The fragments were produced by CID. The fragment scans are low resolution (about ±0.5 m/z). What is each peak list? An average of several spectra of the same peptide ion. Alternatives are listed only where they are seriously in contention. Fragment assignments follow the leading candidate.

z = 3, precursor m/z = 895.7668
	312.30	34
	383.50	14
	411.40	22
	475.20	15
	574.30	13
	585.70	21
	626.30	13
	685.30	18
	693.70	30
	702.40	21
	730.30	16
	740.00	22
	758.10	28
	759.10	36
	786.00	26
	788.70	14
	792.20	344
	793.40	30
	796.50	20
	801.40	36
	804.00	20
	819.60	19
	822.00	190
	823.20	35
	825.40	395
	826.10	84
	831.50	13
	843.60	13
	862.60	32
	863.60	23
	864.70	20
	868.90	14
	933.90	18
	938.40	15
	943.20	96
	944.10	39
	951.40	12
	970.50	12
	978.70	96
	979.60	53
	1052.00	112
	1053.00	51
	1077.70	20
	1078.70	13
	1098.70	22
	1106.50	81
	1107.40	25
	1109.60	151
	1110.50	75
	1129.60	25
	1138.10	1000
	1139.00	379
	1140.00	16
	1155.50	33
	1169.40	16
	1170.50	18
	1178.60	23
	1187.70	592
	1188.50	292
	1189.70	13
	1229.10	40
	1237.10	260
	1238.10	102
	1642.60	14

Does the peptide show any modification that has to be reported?
Yes, the peptide bears oxidation on M7 and carbamidomethylation on C17.

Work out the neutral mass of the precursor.
Using (m/z − 1.00728) × 3, the mass is 2684.279 Da.

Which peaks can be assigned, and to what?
[(702.40, "y7"), (1098.70, "y10 +C(cam)HV"), (693.70, "y13++ +SEA"), (758.10, "y14++ +E"), (822.00, "y16++ +GA"), (978.70, "y19++ +AEL"), (1052.00, "y20++ +M(ox)"), (1109.60, "y21++ +D"), (740.00, "y21+++"), (1138.10, "y22++ +G"), (1187.70, "y23++ +V"), (792.20, "y23+++"), (1237.10, "y24++ +V"), (825.40, "y24+++"), (312.30, "b3 +VLV"), (411.40, "b4 +V"), (1106.50, "b21++"), (1178.60, "y23-H2O++"), (943.20, "y18++ or b18++")]

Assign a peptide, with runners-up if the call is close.
VLVVGDM(ox)AELGAESEAC(cam)HVQVGEAAK
Certainty: 99%
Lower-ranked matches: none close

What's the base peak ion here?
The signal at m/z 1138.10 is annotated y22++: the last 22 residues (GDMAELGAESEACHVQVGEAAK), charge 2+.